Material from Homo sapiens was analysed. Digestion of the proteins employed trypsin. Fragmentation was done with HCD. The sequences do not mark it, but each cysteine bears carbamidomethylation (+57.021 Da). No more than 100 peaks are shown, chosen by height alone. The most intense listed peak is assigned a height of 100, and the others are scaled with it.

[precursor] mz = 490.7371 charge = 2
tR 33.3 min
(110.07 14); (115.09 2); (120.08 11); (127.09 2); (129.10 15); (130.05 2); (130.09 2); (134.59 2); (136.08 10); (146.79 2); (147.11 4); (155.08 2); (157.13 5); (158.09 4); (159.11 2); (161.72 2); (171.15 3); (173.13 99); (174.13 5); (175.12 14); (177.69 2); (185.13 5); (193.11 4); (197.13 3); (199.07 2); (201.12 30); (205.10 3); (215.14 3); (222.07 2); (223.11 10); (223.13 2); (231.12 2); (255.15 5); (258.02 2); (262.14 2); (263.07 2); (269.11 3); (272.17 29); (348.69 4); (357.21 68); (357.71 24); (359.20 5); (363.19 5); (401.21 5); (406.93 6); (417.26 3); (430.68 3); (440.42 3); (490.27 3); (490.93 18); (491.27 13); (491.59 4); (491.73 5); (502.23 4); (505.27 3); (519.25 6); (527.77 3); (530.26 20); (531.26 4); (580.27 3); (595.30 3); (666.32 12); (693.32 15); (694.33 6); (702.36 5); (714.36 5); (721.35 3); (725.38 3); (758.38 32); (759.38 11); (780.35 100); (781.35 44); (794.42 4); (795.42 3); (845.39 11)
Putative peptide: SLSYEEPR (confidence 99%)
Modified residues: none; Elemental formula: C42H65N11O16; Precursor mass error: -1.5 ppm; Matched intensity: 50%; Backbone bonds with an ion: 6 of 7; Organism: Homo sapiens
Peak labels: 136.08 Y immonium; 158.09 y1-NH3; 173.13 a2; 174.13 a2 M+1; 175.12 y1; 201.12 b2; 255.15 y2-NH3; 272.17 y2; 401.21 y3; 530.26 y4; 531.26 y4 M+1; 693.32 y5; 694.33 y5 M+1; 780.35 y6; 781.35 y6 M+1